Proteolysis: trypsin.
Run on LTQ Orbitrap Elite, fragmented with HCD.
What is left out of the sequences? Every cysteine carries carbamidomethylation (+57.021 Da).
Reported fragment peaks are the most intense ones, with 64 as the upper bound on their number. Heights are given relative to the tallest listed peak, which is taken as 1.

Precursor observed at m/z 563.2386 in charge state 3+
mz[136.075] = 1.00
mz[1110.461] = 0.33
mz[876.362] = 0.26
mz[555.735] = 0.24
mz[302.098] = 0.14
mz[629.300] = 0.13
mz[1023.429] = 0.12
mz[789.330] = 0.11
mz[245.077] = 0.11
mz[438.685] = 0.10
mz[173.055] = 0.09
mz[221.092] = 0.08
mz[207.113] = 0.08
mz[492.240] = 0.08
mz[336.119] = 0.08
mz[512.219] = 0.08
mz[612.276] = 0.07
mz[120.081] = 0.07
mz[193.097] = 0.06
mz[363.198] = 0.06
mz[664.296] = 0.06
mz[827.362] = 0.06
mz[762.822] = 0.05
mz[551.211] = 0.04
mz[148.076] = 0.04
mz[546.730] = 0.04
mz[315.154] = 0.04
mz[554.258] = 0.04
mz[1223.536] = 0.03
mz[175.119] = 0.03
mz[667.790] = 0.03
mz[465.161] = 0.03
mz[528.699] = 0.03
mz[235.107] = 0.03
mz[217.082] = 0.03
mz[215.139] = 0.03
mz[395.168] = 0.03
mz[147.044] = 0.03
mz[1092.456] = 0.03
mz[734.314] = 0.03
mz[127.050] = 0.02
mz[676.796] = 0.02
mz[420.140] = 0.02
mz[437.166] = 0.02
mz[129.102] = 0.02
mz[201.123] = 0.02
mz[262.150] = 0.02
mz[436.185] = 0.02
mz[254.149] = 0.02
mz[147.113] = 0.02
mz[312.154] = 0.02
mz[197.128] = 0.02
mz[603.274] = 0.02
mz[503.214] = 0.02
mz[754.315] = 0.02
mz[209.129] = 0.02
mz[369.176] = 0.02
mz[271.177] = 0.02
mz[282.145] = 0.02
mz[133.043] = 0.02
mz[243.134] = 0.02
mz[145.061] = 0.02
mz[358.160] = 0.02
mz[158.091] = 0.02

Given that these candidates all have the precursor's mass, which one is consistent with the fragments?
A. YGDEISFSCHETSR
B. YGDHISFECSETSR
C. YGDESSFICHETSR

Answer: A
Matched b and y ions by option: 22 for A, 9 for B and 16 for C.

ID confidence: secure, 99%
Interpreted peaks:
imm(F) 120.081
imm(C(cam)) 133.043
imm(Y) 136.075
int GD-CO 145.061
y1-NH3 158.091
int GD 173.055
y1 175.119
a2 193.097
int IS 201.123
int SF-CO 207.113
int EI-CO 215.139
int DE-CO 217.082
b2 221.092
int SF 235.107
int EI 243.134
int DE 245.077
y2 262.150
int GDE 302.098
y5^2 315.154
b3 336.119
int DEI 358.160
y3 363.198
y6^2 395.168
a4 437.166
y7^2 438.685
b4 465.161
y4 492.240
y8-H2O^2 503.214
y8^2 512.219
y9-H2O^2 546.730
y9^2 555.735
y10-H2O^2 603.274
y10^2 612.276
y5 629.300
y11-H2O^2 667.790
y11^2 676.796
y12^2 734.314
y13-NH3^2 754.315
y13^2 762.822
y6 789.330
y7 876.362
y8 1023.429
y9-H2O 1092.456
y9 1110.461
y10 1223.536